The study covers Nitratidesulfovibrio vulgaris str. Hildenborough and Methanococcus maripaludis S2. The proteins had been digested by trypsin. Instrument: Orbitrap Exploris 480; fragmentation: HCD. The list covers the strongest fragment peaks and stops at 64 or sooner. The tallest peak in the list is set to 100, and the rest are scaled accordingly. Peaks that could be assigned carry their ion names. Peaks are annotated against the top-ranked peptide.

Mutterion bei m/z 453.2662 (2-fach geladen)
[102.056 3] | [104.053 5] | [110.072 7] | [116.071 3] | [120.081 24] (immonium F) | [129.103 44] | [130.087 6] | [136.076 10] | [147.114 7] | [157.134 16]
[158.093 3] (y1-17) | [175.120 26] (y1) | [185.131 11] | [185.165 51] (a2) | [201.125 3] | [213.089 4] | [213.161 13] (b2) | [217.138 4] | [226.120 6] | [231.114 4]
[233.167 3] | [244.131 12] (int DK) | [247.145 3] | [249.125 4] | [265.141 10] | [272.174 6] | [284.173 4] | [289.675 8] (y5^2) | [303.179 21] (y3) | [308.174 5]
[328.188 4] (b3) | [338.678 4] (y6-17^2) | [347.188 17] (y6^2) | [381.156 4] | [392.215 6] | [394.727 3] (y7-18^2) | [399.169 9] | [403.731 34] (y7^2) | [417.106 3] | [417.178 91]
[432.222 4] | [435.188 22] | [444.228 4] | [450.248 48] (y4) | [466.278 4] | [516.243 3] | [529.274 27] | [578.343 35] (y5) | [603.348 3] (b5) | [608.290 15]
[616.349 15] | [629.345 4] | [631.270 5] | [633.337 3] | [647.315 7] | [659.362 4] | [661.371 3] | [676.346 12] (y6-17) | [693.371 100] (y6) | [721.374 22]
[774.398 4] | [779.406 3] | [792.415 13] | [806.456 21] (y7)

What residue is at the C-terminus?
R, arginine.

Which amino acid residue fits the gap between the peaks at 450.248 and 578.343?
The spacing comes out at 128.095. That corresponds to lysine (K), residue mass 128.095.

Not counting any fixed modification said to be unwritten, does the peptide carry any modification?
None to report.

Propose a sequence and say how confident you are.
VLDKFGAR (99%)

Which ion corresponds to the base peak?
For m/z 693.371, the assignment is y6: the last 6 residues (DKFGAR), charge 1+.